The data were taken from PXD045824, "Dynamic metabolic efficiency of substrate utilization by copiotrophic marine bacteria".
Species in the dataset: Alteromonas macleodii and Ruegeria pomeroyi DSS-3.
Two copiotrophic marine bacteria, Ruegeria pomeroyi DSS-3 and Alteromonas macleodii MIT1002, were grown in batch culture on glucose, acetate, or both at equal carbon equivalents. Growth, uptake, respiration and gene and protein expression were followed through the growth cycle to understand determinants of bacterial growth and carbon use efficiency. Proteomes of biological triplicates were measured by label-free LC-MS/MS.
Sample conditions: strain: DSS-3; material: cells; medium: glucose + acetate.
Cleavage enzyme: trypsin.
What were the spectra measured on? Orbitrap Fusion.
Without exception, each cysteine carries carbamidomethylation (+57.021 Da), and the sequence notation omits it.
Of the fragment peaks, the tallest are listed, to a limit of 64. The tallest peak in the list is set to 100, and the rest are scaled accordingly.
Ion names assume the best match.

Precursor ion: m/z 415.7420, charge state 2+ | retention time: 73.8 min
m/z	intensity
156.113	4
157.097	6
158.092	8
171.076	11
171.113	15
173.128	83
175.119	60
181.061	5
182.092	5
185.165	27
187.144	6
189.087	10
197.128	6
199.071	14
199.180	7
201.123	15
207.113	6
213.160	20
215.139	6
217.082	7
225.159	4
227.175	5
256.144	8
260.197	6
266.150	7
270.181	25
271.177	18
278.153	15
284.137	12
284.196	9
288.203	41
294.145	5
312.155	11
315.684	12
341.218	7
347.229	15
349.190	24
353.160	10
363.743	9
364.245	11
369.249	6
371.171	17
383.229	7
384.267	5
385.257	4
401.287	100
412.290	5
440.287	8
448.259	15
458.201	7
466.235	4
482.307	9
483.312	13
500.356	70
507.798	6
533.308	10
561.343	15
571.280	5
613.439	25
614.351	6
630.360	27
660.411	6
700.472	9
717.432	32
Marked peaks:
mz,ion
260.197,y2 +IK
347.229,y3 +S
533.308,y4 +W
630.360,y5 +P
315.684,y5++
201.123,b2 +TV
173.128,a2
270.181,a3
353.160,int(PWS-H2O)
371.171,int(PWS)
Ranked matches:
* TVPWSIK (90%)
PTMs: none | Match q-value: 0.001 | Protein match: Protein-methionine-sulfoxide reductase catalytic subunit MsrP (msrP, Q5LNE0) | Position in protein: 80-86 | Residues the ladder does not order: T1-V2, I6-K7
Further peaks fit a co-eluting peptide: IGVLVAMK (2+, m/z 415.76): b2 171.113, y2 278.153, y3 349.190, y4 448.259, y5 561.343, y6 660.411, y7 717.432